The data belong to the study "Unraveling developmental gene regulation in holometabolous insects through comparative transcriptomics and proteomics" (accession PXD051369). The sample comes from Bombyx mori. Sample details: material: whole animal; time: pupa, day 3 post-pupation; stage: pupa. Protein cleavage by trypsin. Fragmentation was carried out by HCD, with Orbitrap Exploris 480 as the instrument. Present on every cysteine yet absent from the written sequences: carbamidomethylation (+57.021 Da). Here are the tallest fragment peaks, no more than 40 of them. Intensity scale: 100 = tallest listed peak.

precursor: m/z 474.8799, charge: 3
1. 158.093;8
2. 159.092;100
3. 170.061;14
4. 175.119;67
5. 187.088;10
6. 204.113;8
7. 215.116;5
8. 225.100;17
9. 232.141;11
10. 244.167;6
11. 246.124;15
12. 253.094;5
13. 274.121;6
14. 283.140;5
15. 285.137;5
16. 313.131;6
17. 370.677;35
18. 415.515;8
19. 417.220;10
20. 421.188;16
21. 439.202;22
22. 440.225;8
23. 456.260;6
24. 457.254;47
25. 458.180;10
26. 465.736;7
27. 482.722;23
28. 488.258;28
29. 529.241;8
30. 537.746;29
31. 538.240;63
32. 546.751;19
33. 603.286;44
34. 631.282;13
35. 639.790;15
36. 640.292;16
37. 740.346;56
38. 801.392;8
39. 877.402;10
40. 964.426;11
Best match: GSWQSHHDANQR (very strong)
Calculated monoisotopic mass: 1421.6185 Da
Cleavages seen: 9 of 11
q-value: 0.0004
Taxon: Bombyx mori
Neutral mass: 1421.618 Da
Order taken from the database: G1-S2, N10-Q11
Ions assigned:
175.119  y1
417.220  y3
488.258  y4
603.286  y5
740.346  y6
370.677  y6++
877.402  y7
439.202  y7++
482.722  y8++
546.751  y9++
639.790  y10++
158.093  y1-NH3
537.746  y9-H2O++
538.240  y9-NH3++
631.282  y10-NH3++
313.131  b3-H2O
225.100  SH internal
246.124  SW-CO internal
253.094  HD internal
274.121  SW internal
159.092  Imm-W
640.292  y10++ M+1